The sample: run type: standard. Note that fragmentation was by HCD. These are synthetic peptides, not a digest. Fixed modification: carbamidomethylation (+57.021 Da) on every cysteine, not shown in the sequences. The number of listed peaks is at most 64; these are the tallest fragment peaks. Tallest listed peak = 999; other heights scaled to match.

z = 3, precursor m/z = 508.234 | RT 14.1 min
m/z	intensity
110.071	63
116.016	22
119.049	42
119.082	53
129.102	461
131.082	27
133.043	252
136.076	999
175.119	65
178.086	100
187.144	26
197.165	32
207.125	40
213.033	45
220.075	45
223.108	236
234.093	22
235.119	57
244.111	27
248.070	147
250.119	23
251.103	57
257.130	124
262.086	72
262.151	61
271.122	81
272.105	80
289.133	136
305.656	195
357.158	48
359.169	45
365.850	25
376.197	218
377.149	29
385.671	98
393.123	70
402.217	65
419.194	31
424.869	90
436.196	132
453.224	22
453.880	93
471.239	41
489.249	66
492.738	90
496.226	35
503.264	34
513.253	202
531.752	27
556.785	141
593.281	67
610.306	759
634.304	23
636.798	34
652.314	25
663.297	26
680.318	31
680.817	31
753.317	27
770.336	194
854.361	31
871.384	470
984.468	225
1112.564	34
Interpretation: YSCKITCPHNSR
How sure: 0.99
Alternative assignments: nothing close
Modifications: only the fixed ones | Formula: C62H99N21O20S2 | Explained intensity: 82% | Order not shown by the fragments: none
Matched peaks:
110.071	63	imm. H
116.016	22	?
119.049	42	?
119.082	53	?
129.102	461	?
131.082	27	?
133.043	252	imm. C(cam)
136.076	999	imm. Y
175.119	65	y1+
178.086	100	?
187.144	26	?
197.165	32	?
207.125	40	PH-CO internal
213.033	45	?
220.075	45	SC-CO internal
223.108	236	a2+
234.093	22	TC-CO internal
235.119	57	PH internal
244.111	27	?
248.070	147	SC internal
250.119	23	?
251.103	57	b2+
257.130	124	y4++
262.086	72	TC internal
262.151	61	y2+
271.122	81	?
272.105	80	?
289.133	136	CK internal
305.656	195	y5++
357.158	48	?
359.169	45	y3-NH3+
365.850	25	?
376.197	218	y3+
377.149	29	?
385.671	98	y6++
393.123	70	b3-H2O+
402.217	65	CKI internal
419.194	31	?
424.869	90	y10+++
436.196	132	y7++
453.224	22	?
453.880	93	y11+++
471.239	41	?
489.249	66	SCKI internal
492.738	90	y8++
496.226	35	y4-NH3+
503.264	34	CKIT internal
513.253	202	y4+
531.752	27	?
556.785	141	y9++
593.281	67	y5-NH3+
610.306	759	y5+
634.304	23	b5-H2O+
636.798	34	y10++
652.314	25	b5+
663.297	26	?
680.318	31	y11++
680.817	31	y11++ isotope
753.317	27	y6-NH3+
770.336	194	y6+
854.361	31	y7-NH3+
871.384	470	y7+
984.468	225	y8+
1112.564	34	y9+